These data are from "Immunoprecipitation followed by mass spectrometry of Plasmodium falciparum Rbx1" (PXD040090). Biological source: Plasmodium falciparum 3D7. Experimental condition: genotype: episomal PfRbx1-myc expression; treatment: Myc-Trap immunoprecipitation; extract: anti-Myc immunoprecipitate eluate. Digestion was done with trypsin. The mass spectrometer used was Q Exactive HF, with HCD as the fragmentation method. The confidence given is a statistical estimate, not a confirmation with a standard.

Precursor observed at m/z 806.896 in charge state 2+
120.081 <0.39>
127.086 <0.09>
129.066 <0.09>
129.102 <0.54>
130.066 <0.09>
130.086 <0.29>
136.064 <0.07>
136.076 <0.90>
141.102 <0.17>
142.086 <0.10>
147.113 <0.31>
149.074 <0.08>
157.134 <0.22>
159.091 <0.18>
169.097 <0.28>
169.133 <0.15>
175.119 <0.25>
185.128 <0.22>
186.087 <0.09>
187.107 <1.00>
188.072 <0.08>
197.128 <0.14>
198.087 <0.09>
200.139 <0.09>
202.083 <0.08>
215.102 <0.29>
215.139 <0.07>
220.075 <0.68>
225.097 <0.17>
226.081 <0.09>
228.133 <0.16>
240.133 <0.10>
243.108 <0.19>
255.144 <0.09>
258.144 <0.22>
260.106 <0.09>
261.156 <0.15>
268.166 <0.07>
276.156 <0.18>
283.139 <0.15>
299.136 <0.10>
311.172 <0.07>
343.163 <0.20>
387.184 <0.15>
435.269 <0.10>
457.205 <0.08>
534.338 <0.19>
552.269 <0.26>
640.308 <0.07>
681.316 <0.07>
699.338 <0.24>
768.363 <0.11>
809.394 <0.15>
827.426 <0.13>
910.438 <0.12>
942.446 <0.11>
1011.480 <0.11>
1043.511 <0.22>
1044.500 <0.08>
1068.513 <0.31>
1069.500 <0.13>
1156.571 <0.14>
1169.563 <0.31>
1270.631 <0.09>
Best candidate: DVQNLTDKFFEEK (0.99)
Molecular formula: C72H109N17O25 | Calculated mass: 1611.7781 Da | Matched intensity: 42% | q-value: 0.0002 | Protein's organism: Plasmodium falciparum | Observed mass: 1611.777 Da | Order not fixed by the main ion series: D1-V2, F10-E11
Peak assignments: 147.113 -> y1; 276.156 -> y2; 552.269 -> y4; 699.338 -> y5; 827.426 -> y6; 942.446 -> y7; 1043.511 -> y8; 1156.571 -> y9; 1270.631 -> y10; 215.102 -> b2; 343.163 -> b3; 457.205 -> b4; 129.102 -> y1-H2O; 130.086 -> y1-NH3; 258.144 -> y2-H2O; 387.184 -> y3-H2O; 681.316 -> y5-H2O; 768.363 -> b7-H2O; 1044.500 -> b9-NH3; 187.107 -> a2; 120.081 -> F immonium